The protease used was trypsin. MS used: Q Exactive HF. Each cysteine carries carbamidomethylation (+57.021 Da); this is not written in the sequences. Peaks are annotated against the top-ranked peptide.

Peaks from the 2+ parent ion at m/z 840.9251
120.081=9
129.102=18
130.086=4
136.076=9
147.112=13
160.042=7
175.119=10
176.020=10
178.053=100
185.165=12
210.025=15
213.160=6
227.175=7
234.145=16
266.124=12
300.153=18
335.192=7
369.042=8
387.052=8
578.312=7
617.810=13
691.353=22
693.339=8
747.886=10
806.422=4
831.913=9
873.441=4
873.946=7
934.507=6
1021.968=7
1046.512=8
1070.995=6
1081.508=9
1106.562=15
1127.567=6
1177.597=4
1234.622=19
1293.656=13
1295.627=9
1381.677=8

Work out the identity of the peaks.
691.353 is y14++, 1234.622 is y13, 129.102 is y1-H2O, 300.153 is b3, 234.145 is y2, 1106.562 is y11, 617.810 is y13++, 147.112 is y1, 747.886 is y15++, 120.081 is F immonium, 831.913 is parent-H2O++, 693.339 is y7, 1381.677 is y14, 335.192 is y3, 578.312 is y6, 934.507 is y9, 1177.597 is y12, 130.086 is y1-NH3, 806.422 is y8

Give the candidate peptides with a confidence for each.
ADIFGAGDKIDATATSK 0.99

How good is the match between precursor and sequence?
Theory gives m/z 840.9256; the error is then -0.6 ppm.

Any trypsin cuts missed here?
1, after K9.

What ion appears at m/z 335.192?
m/z 335.192 is y3: the last 3 residues (TSK), charge 1+.